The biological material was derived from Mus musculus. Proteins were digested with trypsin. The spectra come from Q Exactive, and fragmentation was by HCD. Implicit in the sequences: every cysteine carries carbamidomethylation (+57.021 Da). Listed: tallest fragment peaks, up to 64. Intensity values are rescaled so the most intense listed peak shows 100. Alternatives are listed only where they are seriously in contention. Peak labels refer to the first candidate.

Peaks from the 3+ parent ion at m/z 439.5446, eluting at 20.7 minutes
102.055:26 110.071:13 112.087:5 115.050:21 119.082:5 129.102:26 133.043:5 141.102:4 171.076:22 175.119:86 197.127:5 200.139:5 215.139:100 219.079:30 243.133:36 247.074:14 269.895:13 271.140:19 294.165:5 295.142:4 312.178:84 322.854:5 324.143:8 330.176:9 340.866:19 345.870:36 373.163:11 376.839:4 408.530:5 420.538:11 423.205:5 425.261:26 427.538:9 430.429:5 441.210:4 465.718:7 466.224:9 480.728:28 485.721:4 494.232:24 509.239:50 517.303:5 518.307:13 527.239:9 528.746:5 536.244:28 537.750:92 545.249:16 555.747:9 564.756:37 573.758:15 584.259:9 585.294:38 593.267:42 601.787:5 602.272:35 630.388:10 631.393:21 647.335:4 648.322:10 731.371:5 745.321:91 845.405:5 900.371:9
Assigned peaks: 175.12 (y1) | 312.18 (y2) | 425.26 (y3) | 585.29 (y4) | 745.32 (y5) | 373.16 (y5^2) | 494.23 (y6^2) | 537.75 (y7^2) | 602.27 (y8^2) | 243.13 (b2) | 294.17 (y2-18) | 485.72 (y6-17^2) | 528.75 (y7-18^2) | 593.27 (y8-18^2) | 215.14 (a2) | 330.18 (int(SK(+114.04))) | 102.06 (imm. E) | 110.07 (imm. H) | 112.09 (imm. R-17) | 133.04 (imm. C(cam))
Rank 1: LESK(+114.04)CCIHR
How sure: 99%
Mods: a diglycine remnant of ubiquitin on K4; Elemental formula: C52H89N19O17S2; Calculated mass: 1315.6125 Da; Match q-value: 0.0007; Protein: Tyrosine-protein kinase Fes/Fps (Fes, P16879); Taxon: Mus musculus; Measured neutral mass: 1315.612 Da